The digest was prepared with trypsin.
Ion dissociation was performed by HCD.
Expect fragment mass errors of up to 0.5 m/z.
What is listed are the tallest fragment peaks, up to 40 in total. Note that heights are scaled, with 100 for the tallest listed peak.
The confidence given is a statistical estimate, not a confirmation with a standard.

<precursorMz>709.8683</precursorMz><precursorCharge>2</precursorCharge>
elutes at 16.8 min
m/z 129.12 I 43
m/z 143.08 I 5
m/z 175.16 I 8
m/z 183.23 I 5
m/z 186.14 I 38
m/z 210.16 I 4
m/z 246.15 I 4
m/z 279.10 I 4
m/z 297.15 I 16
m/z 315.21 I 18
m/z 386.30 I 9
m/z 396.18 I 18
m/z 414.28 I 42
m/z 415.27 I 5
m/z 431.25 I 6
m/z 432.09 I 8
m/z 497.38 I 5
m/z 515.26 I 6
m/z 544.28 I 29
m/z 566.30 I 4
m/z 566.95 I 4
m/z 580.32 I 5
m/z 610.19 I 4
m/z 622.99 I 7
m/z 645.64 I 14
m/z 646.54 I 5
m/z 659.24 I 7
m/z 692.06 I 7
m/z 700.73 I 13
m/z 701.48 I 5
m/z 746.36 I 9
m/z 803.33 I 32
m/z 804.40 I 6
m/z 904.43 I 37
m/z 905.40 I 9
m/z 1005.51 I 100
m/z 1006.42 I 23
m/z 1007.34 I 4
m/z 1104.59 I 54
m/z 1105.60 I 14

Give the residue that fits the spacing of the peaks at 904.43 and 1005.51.
Gap: 101.08 | Match: threonine (T) | Residue mass: 101.05

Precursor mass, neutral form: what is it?
From (m/z − 1.00728) × 2 we get 1417.722 Da.

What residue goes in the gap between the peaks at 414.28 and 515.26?
A gap of 100.98 fits threonine (T), residue mass 101.05.

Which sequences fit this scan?
(ac)-SGKVTTGSDIGQAR
Reliability: very high
Alternative assignments: none close

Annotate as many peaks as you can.
y1 = 175.16, y2 = 246.15, b3-H2O = 297.15, b3 = 315.21, a4 = 386.30, b4-H2O = 396.18, b4 = 414.28, b4 M+1 = 415.27, y4 = 431.25, b5-H2O = 497.38, b5 = 515.26, y5 = 544.28, b13^2+ = 622.99, y13^2+ = 645.64, y6 = 659.24, p-H2O^2+ = 700.73, y7 = 746.36, y8 = 803.33, y8 M+1 = 804.40, y9 = 904.43, y9 M+1 = 905.40, y10 = 1005.51, y10 M+1 = 1006.42, y11 = 1104.59, y11 M+1 = 1105.60

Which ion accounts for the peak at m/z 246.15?
m/z 246.15 represents y2, namely the last 2 residues (AR), charge 1+.

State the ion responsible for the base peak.
Ion y10 is the peak at m/z 1005.51: the last 10 residues (TTGSDIGQAR), charge 1+.

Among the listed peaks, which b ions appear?
b3, b4, b5 and b13.

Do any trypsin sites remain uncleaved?
Yes; the enzyme missed 1, after K3.